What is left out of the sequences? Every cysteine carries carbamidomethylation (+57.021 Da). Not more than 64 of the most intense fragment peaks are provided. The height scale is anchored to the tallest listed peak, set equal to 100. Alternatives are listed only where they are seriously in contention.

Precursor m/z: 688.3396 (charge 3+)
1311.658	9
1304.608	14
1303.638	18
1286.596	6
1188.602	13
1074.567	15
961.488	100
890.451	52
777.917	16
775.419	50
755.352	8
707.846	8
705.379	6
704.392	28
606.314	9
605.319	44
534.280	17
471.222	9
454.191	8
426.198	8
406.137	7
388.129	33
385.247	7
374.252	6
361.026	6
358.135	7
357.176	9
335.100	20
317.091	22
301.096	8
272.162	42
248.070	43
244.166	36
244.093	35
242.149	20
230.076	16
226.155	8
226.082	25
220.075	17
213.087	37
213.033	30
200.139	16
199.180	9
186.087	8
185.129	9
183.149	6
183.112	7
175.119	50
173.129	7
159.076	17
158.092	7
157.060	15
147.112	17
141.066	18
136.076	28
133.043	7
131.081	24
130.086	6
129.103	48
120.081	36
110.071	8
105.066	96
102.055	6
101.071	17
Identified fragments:
y1: 175.12
y3: 374.25
y4: 534.28
y5: 605.32
y6: 704.39
y7: 775.42
y8: 890.45
y9: 961.49
y10: 1074.57
y11: 1188.60
y12: 1303.64
b2: 248.07
b3: 335.10
b4: 406.14
y1-NH3: 158.09
y12-NH3: 1286.60
y13-NH3++: 707.85
b3-H2O: 317.09
b4-H2O: 388.13
a2: 220.08
internal SA-CO: 131.08
internal SA-H2O: 141.07
internal SA: 159.08
internal AL: 185.13
internal AK: 200.14
internal DN: 230.08
internal LQ: 242.15
internal QD: 244.09
internal SAL: 272.16
internal LQD: 357.18
internal QDN: 358.14
internal SALL: 385.25
internal LQDN: 471.22
imm Q: 101.07
imm C(cam): 133.04
Proposed peptide: SCSALLQDNIADAVACAKR
Chance of being right: 99%
Formula: C83H143N27O30S2; Theoretical neutral mass: 2061.9936 Da; Cleavages seen: 14 of 18; Protein: Lysozyme C (LYZ, P61626); Residues: 98-116; Species: Homo sapiens; Order taken from the database: S1-C2, L5-Q7, A17-K18

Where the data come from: Derived from Homo sapiens. Conditions of this sample: material: peripheral blood mononuclear cells; treatment: untreated control; extract: nuclear proteins; method: Q Exactive LC-MS/MS. Note that fragmentation was by HCD.